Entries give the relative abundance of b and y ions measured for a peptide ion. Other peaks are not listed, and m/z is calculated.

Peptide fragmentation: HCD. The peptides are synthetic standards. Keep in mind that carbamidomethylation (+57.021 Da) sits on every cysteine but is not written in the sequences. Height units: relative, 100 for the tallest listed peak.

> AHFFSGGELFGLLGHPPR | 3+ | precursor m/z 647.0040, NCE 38
(175.119;23) <y1>
(209.103;100) <b2>
(253.645;8) <y4++>
(272.172;12) <y2>
(282.156;5) <y5++>
(338.698;4) <y6++>
(356.172;46) <b3>
(369.224;98) <y3>
(423.751;4) <y8++>
(497.285;3) <y9++>
(503.240;6) <b4>
(506.283;16) <y4>
(563.305;59) <y5>
(590.272;4) <b5>
(676.389;41) <y6>
(704.315;8) <b7>
(718.886;2) <y14++>
(789.473;12) <y7>
(792.420;2) <y15++>
(833.358;33) <b8>
(846.494;59) <y8>
(946.442;14) <b9>
(993.563;34) <y9>
(1106.647;10) <y10>
(1150.532;7) <b11>
(1235.690;3) <y11>
(1263.616;2) <b12>
(1292.711;3) <y12>
(1349.732;4) <y13>
(1436.765;6) <y14>

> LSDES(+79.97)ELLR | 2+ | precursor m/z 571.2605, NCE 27
(175.119;47) <y1>
(201.123;69) <b2>
(288.203;44) <y2>
(316.150;13) <b3>
(401.287;18) <y3>
(413.689;6) <y6++>
(445.193;6) <b4>
(471.202;16) <y7++>
(514.718;27) <y8++>
(530.330;14) <y4>
(697.328;26) <y5>
(826.371;13) <y6>
(941.398;81) <y7>
(1028.430;100) <y8>

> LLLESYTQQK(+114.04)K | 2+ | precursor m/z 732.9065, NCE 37
(147.113;11) <y1>
(227.175;100) <b2>
(340.259;9) <b3>
(389.251;53) <y2>
(517.309;19) <y3>
(645.368;17) <y4>
(746.416;35) <y5>
(909.479;20) <y6>
(996.511;47) <y7>
(1125.553;30) <y8>
(1238.638;21) <y9>

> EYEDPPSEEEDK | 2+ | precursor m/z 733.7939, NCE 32
(147.113;2) <y1>
(262.140;6) <y2>
(293.113;14) <b2>
(391.182;3) <y3>
(417.180;4) <y7++>
(422.156;1) <b3>
(465.706;42) <y8++>
(520.225;5) <y4>
(537.183;2) <b4>
(649.268;3) <y5>
(669.273;5) <y11++>
(736.300;7) <y6>
(833.352;30) <y7>
(930.405;100) <y8>
(1045.432;8) <y9>
(1174.475;5) <y10>

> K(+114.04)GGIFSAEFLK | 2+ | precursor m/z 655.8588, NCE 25
(147.113;32) <y1>
(260.197;22) <y2>
(300.167;39) <b2>
(357.188;19) <b3>
(407.265;29) <y3>
(452.730;5) <b8++>
(470.272;72) <b4>
(526.264;8) <b9++>
(536.308;14) <y4>
(582.806;4) <b10++>
(607.345;17) <y5>
(617.341;34) <b5>
(694.377;50) <y6>
(704.373;10) <b6>
(775.410;11) <b7>
(841.445;100) <y7>
(904.452;27) <b8>
(954.529;17) <y8>
(1011.551;65) <y9>
(1051.521;23) <b9>
(1068.572;45) <y10>
(1164.605;25) <b10>

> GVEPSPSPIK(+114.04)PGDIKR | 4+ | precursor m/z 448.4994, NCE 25
(157.097;50) <b2>
(175.119;3) <y1>
(208.653;8) <y3++>
(286.140;9) <b3>
(303.214;2) <y2>
(343.203;31) <y6++>
(379.896;31) <y9+++>
(408.907;5) <y10+++>
(416.298;5) <y3>
(441.258;56) <y11+++>
(464.272;30) <y7++>
(470.268;15) <y12+++>
(502.619;41) <y13+++>
(520.814;7) <y8++>
(531.325;1) <y4>
(539.626;29) <b15+++>
(545.634;2) <y14+++>
(567.277;2) <b6>
(569.341;100) <y9++>
(588.346;5) <y5>
(612.857;19) <y10++>
(654.309;2) <b7>
(661.383;55) <y11++>
(685.399;58) <y6>
(704.899;19) <y12++>
(927.537;4) <y7>